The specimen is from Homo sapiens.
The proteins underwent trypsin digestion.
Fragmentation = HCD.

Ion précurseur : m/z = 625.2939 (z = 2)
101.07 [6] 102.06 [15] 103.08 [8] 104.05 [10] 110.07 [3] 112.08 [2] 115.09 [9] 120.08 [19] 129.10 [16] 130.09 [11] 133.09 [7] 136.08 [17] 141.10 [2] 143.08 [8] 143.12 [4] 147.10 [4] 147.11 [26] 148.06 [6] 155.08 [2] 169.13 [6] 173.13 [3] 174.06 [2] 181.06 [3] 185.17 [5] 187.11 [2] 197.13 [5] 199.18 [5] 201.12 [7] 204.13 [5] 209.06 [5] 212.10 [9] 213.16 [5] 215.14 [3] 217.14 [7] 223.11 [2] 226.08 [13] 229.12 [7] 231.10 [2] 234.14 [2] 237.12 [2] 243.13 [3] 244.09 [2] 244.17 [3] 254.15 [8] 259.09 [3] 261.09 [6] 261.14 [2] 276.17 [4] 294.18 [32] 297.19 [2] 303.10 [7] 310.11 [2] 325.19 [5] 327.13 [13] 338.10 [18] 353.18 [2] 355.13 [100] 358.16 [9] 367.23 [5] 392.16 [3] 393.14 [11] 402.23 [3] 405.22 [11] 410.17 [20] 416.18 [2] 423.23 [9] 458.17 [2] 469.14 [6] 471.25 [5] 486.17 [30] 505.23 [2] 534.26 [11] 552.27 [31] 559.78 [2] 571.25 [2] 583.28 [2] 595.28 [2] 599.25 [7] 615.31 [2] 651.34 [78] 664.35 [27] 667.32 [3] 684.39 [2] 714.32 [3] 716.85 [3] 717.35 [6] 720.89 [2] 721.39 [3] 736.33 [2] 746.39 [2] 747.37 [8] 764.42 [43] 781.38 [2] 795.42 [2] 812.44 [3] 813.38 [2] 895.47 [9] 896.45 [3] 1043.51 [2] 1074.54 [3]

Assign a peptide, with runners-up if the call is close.
[Gln->pyro-Glu]-QNEMIVEEFK (0.99)

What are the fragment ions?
[(147.11, "y1"), (294.18, "y2"), (423.23, "y3"), (552.27, "y4"), (651.34, "y5"), (764.42, "y6"), (895.47, "y7"), (226.08, "b2"), (355.13, "b3"), (486.17, "b4"), (599.25, "b5"), (129.10, "y1-H2O"), (130.09, "y1-NH3"), (276.17, "y2-H2O"), (405.22, "y3-H2O"), (534.26, "y4-H2O"), (209.06, "b2-NH3"), (338.10, "b3-NH3"), (469.14, "b4-NH3"), (327.13, "a3"), (458.17, "a4"), (571.25, "a5"), (185.17, "int. IV-CO"), (201.12, "int. VE-CO"), (213.16, "int. IV"), (229.12, "int. VE"), (231.10, "int. EE-CO"), (244.09, "int. NE"), (259.09, "int. EE"), (261.09, "int. EM"), (358.16, "int. VEE"), (471.25, "int. IVEE"), (505.23, "int. VEEF"), (101.07, "imm. Q"), (102.06, "imm. E"), (104.05, "imm. M"), (120.08, "imm. F")]

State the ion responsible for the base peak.
m/z 355.13 is due to b3, that is, the first 3 residues (QNE), charge 1+.

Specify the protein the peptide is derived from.
Uveal autoantigen with coiled-coil domains and ankyrin repeats (UACA, Q9BZF9), residues 569 to 578.